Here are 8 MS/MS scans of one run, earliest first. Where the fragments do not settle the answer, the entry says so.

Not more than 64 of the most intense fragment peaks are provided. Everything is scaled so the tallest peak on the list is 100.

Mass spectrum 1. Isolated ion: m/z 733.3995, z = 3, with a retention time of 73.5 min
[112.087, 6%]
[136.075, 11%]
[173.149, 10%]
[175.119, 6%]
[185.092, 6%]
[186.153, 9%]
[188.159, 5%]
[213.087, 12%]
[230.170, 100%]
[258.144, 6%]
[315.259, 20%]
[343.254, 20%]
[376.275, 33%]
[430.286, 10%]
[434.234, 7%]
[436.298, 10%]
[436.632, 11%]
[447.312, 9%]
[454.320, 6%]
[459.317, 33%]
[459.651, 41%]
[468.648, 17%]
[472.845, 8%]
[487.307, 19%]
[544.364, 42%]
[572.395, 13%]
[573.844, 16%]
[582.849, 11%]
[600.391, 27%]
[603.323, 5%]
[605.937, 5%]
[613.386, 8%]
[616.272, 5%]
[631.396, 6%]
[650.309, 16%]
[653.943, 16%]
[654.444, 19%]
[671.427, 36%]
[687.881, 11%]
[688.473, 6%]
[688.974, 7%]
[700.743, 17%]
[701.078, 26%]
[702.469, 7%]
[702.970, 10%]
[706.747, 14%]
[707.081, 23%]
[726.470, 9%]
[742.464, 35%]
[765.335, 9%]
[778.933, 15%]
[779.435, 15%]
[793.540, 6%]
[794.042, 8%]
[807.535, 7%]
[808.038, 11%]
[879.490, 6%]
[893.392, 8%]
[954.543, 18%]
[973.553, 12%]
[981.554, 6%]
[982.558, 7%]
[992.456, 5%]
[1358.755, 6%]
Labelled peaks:
- y1, 376.275
- y2, 447.312
- y3, 544.364
- b1, 343.254
- b2, 430.286
- b3, 487.307
- b4, 600.391
- b5, 671.427
- b6, 742.464
- b8, 954.543
- b11^2, 687.881
- y4-H3PO4, 613.386
- y5-H3PO4, 726.470
- y8-H3PO4^2, 573.844
- y10-H3PO4, 1358.755
- y15-H3PO4^2, 879.490
- b13-H3PO4^2, 778.933
- a1, 315.259
- a3, 459.317
- a4, 572.395
- precursor-H3PO4^3, 700.743
- internal PD-CO, 185.092
- internal PD, 213.087
- internal SGL, 258.144
- Imm-R-NH3, 112.087
- Imm-Y, 136.075
- tag ion, 230.170
- precursor-H3PO4^3+i, 701.078
- b13-H3PO4^2+i, 779.435
Best match: [TMT6plex]-LSGLAAPDYTRLS[Phospho]PAK[TMT6plex], probability 0.85; anything else, probability 0.15
PTMs: a TMT 6/10/11-plex tag on the N-terminus, phosphorylation on S13 and a TMT 6/10/11-plex tag on K16
Monoisotopic mass: 2197.1914 Da
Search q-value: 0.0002

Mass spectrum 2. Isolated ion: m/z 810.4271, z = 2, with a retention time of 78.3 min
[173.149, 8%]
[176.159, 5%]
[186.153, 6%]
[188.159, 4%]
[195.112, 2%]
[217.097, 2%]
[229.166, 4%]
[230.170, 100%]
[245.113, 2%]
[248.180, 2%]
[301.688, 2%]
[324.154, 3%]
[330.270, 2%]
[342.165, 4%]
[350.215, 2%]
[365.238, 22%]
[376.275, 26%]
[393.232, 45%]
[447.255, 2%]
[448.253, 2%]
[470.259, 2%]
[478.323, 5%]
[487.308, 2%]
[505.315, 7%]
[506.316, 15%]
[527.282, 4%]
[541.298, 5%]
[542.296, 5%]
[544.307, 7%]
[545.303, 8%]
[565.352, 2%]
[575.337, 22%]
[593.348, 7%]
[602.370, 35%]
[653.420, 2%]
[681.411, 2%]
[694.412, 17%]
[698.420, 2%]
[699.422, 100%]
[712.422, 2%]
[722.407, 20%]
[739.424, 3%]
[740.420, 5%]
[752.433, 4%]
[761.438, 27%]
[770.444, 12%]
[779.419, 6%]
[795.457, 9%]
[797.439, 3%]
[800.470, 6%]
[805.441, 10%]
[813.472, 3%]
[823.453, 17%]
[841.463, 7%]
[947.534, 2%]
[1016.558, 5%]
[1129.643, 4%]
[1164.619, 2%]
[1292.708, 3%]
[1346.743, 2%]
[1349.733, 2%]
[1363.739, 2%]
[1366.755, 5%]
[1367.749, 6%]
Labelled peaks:
- y1, 376.275
- y2, 505.315
- y3, 602.370
- y4, 699.422
- y4^2, 350.215
- y5, 800.470
- y6, 947.534
- b1, 393.232
- b2, 506.316
- y2-H2O, 487.308
- y4-H2O, 681.411
- y7-H3PO4, 1016.558
- y8-H3PO4, 1129.643
- b3-H3PO4, 575.337
- b4-H3PO4, 722.407
- b5-H3PO4, 823.453
- a1, 365.238
- a2, 478.323
- precursor-H3PO4^2, 761.438
- internal PP, 195.112
- internal PPE, 324.154
- tag ion, 230.170
Best match: [TMT6plex]-YLS[Phospho]FTPPEK[TMT6plex], probability 0.80; [TMT6plex]-YLSFT[Phospho]PPEK[TMT6plex], probability 0.20
The doubt is over which residue is modified.

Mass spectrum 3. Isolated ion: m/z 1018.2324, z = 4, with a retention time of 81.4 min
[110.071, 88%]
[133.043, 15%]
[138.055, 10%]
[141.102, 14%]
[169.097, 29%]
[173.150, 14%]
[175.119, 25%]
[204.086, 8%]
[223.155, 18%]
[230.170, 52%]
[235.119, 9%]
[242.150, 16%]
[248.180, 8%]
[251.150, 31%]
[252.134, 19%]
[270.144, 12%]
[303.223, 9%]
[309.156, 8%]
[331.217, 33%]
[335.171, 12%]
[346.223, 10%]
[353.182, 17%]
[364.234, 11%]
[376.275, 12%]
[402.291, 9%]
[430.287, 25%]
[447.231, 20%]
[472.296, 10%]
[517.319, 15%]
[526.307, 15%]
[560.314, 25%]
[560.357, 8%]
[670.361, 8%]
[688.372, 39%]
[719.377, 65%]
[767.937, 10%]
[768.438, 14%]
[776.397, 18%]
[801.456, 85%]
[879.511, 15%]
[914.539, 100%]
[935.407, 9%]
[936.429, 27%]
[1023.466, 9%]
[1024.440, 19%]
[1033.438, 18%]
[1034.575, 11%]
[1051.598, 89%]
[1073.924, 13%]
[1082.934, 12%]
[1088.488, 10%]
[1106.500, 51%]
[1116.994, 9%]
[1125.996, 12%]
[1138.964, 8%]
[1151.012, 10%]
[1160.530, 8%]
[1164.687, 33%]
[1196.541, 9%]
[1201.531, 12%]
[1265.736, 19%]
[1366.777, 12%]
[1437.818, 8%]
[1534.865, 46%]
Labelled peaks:
- y1, 175.119
- y4, 447.231
- y5, 560.314
- y6, 688.372
- y7, 801.456
- y8, 914.539
- y9, 1051.598
- y9^2, 526.307
- y10, 1164.687
- y11, 1265.736
- y12, 1366.777
- y13, 1437.818
- y14, 1534.865
- y14^2, 767.937
- b1, 331.217
- b2, 430.287
- b3, 517.319
- b5, 719.377
- b6, 776.397
- b7, 936.429
- b8, 1023.466
- b19^2, 1138.964
- y6-H2O, 670.361
- y9-NH3, 1034.575
- b9-H3PO4, 1106.500
- b18-H3PO4^2, 1033.438
- b18-NH3^2, 1073.924
- a1, 303.223
- a2, 402.291
- internal PA-CO, 141.102
- internal PA, 169.097
- internal LH-CO, 223.155
- internal LQ, 242.150
- internal LH, 251.150
- internal TPA-H2O, 252.134
- internal TPA, 270.144
- internal LHL, 364.234
- Imm-H, 110.071
- Imm-C(cam), 133.043
- tag ion, 230.170
- y14^2+i, 768.438
Best match: [TMT6plex]-TVSSDGC[Carbamidomethyl]ST[Phospho]PSREEGGC[Carbamidomethyl]SLASTPATTLHLLQLSGQR, probability 0.75; [TMT6plex]-TVSSDGC[Carbamidomethyl]STPSREEGGC[Carbamidomethyl]S[Phospho]LASTPATTLHLLQLSGQR, probability 0.10; [TMT6plex]-TVSSDGC[Carbamidomethyl]STPS[Phospho]REEGGC[Carbamidomethyl]SLASTPATTLHLLQLSGQR, probability 0.05
The doubt is over which residue is modified.

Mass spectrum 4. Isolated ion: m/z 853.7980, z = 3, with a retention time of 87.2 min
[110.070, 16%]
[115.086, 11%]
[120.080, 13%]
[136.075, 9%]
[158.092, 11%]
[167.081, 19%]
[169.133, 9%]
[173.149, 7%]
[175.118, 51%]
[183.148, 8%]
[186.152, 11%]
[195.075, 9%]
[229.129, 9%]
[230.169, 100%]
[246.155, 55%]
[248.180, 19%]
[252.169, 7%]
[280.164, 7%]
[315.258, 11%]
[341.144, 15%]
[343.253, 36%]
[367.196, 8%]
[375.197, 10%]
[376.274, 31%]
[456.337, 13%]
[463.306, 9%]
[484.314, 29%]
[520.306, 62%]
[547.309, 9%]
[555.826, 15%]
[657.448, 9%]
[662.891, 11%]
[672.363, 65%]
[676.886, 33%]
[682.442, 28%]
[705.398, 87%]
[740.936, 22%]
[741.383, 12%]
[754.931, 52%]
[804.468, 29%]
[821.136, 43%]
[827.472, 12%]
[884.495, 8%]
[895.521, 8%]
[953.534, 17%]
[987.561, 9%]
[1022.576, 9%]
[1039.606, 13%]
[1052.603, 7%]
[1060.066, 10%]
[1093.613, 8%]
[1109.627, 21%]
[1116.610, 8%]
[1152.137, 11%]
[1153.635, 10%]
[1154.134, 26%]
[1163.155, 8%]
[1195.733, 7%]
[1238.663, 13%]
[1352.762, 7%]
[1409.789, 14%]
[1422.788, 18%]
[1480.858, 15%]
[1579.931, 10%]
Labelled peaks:
- y1, 175.118
- y2, 246.155
- y3, 375.197
- y6, 672.363
- b1, 343.253
- b2, 456.337
- b7, 1039.606
- b7^2, 520.306
- b8^2, 555.826
- b10, 1352.762
- b10^2, 676.886
- b11, 1409.789
- b11^2, 705.398
- b12^2, 754.931
- b13^2, 804.468
- y1-NH3, 158.092
- y2-NH3, 229.129
- y7-H3PO4, 741.383
- y9-H3PO4, 953.534
- y10-H3PO4, 1052.603
- y11-H3PO4, 1109.627
- y12-H3PO4, 1238.663
- y14-H3PO4, 1422.788
- y20-H3PO4^2, 1060.066
- b4-NH3, 682.442
- b7-NH3, 1022.576
- b8-NH3, 1093.613
- b8-NH3^2, 547.309
- b15-H3PO4^2, 895.521
- b17-H3PO4^2, 987.561
- a1, 315.258
- precursor-H3PO4^3, 821.136
- internal PQD, 341.144
- tag ion, 230.169
Best match: [TMT6plex]-LLSRPQDALEGVVLS[Phospho]PSLEAR, probability 0.99
PTMs: a TMT 6/10/11-plex tag on the N-terminus and phosphorylation on S15
Monoisotopic mass: 2558.3672 Da
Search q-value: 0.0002

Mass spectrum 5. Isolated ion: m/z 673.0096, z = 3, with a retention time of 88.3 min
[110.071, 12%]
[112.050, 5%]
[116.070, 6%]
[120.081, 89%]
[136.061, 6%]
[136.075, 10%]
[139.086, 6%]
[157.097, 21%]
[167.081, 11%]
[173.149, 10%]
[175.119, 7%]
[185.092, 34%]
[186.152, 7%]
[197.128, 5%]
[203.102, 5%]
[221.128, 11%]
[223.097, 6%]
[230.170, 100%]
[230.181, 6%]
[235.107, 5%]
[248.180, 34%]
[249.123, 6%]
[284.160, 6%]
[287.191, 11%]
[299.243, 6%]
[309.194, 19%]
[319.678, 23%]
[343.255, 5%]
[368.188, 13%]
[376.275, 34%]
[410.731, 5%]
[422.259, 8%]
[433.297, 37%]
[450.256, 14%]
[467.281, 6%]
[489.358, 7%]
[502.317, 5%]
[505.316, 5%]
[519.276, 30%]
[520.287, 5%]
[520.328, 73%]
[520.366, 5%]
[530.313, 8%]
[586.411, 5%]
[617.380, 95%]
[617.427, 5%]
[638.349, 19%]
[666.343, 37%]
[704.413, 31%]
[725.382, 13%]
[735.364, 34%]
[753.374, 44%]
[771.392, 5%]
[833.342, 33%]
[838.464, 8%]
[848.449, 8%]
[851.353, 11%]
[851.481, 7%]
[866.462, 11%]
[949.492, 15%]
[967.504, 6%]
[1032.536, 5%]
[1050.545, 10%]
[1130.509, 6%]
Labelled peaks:
- y1, 376.275
- y2, 433.297
- y3, 520.328
- y4, 617.380
- y4^2, 309.194
- y5, 704.413
- y6, 851.481
- b1, 287.191
- b2, 450.256
- b5, 851.353
- y3-H2O, 502.317
- b3-H3PO4, 519.276
- b4-H3PO4, 666.343
- b5-H3PO4, 753.374
- b5-H2O, 833.342
- b6-H3PO4, 866.462
- b7-H3PO4, 967.504
- a2, 422.259
- internal SP-CO, 157.097
- internal SP-H2O, 167.081
- internal SP, 185.092
- internal TT, 203.102
- internal TF-CO, 221.128
- internal FS, 235.107
- internal TF, 249.123
- Imm-F, 120.081
- Imm-Y, 136.075
- tag ion, 230.170
Best match: [TMT6plex]-GYS[Phospho]FSLTTFSPSGK[TMT6plex], probability 0.99
PTMs: a TMT 6/10/11-plex tag on the N-terminus, phosphorylation on S3 and a TMT 6/10/11-plex tag on K14
Monoisotopic mass: 2016.0011 Da
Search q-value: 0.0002

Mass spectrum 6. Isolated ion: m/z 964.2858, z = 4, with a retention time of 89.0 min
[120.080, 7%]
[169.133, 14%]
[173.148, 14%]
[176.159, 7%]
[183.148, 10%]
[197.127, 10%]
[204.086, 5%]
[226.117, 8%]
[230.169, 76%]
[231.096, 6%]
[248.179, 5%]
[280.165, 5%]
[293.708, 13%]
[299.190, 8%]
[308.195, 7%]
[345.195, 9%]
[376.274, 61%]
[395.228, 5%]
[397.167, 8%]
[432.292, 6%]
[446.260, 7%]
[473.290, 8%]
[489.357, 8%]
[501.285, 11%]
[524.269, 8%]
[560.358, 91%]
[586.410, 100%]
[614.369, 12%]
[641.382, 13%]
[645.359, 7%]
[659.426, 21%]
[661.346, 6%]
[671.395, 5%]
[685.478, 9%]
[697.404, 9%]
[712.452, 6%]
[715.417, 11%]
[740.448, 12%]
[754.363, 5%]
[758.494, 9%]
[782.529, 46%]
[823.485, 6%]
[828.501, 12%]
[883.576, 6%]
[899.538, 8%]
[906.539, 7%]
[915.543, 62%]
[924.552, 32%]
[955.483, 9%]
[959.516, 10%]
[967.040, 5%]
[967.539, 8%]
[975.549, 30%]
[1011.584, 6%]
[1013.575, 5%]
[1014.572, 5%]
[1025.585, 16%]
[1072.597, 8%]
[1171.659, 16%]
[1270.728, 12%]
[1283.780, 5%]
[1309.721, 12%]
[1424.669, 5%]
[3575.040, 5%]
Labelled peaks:
- y1, 376.274
- y2, 489.357
- y3, 586.410
- y3^2, 293.708
- y4, 685.478
- y5, 782.529
- y6, 883.576
- b1, 345.195
- b3, 501.285
- b4, 614.369
- b5, 715.417
- b6, 828.501
- b7, 899.538
- b8, 1013.575
- b5-H2O, 697.404
- b11-H3PO4, 1309.721
- b15-H3PO4^2, 975.549
- a3, 473.290
- internal PPL, 308.195
- internal PPLS, 395.228
- internal PPLSE, 524.269
- internal PAK[TMT6plex]D, 641.382
- internal PAK[TMT6plex]DV, 740.448
- tag ion, 230.169
- b8+i, 1014.572
Best match: [TMT6plex]-DGVLTLANNVT[Phospho]PAK[TMT6plex]DVPPLSETEATPVPIK[TMT6plex], probability 0.98
PTMs: a TMT 6/10/11-plex tag on the N-terminus, phosphorylation on T11, a TMT 6/10/11-plex tag on K14 and a TMT 6/10/11-plex tag on K30
Monoisotopic mass: 3853.1098 Da
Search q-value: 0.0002

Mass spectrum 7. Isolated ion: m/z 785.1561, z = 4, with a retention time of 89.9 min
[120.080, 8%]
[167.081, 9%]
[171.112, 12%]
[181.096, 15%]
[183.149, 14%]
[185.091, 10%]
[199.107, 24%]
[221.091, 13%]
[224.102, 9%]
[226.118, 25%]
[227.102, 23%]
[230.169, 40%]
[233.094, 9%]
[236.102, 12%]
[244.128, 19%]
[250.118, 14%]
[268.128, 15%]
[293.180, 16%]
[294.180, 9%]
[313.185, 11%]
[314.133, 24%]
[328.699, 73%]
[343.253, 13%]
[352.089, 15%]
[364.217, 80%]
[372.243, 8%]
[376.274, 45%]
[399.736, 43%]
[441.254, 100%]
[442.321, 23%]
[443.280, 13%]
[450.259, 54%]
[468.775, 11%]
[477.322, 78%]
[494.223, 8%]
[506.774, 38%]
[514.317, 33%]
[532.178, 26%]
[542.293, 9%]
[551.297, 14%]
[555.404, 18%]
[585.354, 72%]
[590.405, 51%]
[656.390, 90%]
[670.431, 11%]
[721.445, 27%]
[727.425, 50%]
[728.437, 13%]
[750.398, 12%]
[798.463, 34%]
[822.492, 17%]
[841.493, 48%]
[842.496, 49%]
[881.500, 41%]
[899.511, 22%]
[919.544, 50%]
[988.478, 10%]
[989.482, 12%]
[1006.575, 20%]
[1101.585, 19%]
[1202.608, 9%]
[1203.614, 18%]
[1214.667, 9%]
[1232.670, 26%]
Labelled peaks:
- y1, 376.274
- y2, 477.322
- y3, 590.405
- y4, 721.445
- y5, 822.492
- y6, 919.544
- y7, 1006.575
- y9, 1232.670
- b2, 372.243
- b3, 443.280
- b4, 514.317
- b5, 585.354
- b6, 656.390
- b7, 727.425
- b8, 798.463
- b9, 899.511
- b11, 1101.585
- b12, 1214.667
- y12-H3PO4^2, 750.398
- b9-H2O, 881.500
- internal PS-H2O, 167.081
- internal PT-CO, 171.112
- internal PT-H2O, 181.096
- internal PS, 185.091
- internal PT, 199.107
- internal AAT-H2O, 226.118
- internal PE, 227.102
- internal TM, 233.094
- internal AAT, 244.128
- internal PES, 314.133
- internal PSS[Phospho], 352.089
- tag ion, 230.169
Best match: [TMT6plex]-AAAAAAAATMALAAPSS[Phospho]PTPESPTMLTK[TMT6plex], probability 0.55; [TMT6plex]-AAAAAAAATMALAAPSSPT[Phospho]PESPTMLTK[TMT6plex], probability 0.40; [TMT6plex]-AAAAAAAATMALAAPS[Phospho]SPTPESPTMLTK[TMT6plex], probability 0.05
The doubt is over which residue is modified.

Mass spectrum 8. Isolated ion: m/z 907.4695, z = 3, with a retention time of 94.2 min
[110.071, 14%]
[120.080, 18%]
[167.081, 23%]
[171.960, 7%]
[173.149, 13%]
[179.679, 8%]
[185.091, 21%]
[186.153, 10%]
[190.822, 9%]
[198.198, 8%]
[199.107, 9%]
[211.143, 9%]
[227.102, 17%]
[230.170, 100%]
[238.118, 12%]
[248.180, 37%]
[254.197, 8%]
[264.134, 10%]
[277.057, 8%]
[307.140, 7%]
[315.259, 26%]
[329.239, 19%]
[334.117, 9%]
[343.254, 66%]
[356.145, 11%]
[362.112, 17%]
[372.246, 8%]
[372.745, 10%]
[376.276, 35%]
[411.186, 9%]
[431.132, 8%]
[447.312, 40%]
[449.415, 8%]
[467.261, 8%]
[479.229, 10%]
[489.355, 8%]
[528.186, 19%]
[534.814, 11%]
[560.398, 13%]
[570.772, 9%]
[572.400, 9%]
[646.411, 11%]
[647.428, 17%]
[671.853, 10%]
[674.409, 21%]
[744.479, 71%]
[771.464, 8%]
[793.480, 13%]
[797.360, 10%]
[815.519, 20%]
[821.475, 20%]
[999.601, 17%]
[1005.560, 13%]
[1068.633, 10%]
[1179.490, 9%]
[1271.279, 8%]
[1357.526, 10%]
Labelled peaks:
- y1, 376.276
- y2, 447.312
- y3, 560.398
- y4, 647.428
- y5, 744.479
- y5^2, 372.745
- y6, 815.519
- y8, 999.601
- b1, 343.254
- b4, 674.409
- b5, 821.475
- b7, 1005.560
- y9-H3PO4, 1068.633
- y9-H3PO4^2, 534.814
- y11-H2O^2, 671.853
- a1, 315.259
- a4, 646.411
- a5, 793.480
- internal PS-H2O, 167.081
- internal PS, 185.091
- internal PE-CO, 199.107
- internal PE, 227.102
- internal PEE, 356.145
- internal PPS[Phospho], 362.112
- internal PSPE, 411.186
- internal PSFF, 479.229
- Imm-F, 120.080
- tag ion, 230.170
Best match: [TMT6plex]-IPSFFPSPEEPPS[Phospho]PSAPSIAK[TMT6plex], probability 0.95
PTMs: a TMT 6/10/11-plex tag on the N-terminus, phosphorylation on S13 and a TMT 6/10/11-plex tag on K21
Monoisotopic mass: 2719.3916 Da
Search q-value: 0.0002

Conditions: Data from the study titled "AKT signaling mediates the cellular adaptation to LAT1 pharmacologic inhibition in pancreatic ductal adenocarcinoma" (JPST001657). The sample originates from Homo sapiens. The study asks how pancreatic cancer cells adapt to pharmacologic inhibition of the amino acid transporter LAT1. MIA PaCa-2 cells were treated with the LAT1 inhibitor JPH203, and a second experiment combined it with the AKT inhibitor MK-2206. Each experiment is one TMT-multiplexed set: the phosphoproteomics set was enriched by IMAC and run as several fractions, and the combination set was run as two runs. Enzymatic digestion was performed using trypsin. Instrument of acquisition: Q Exactive.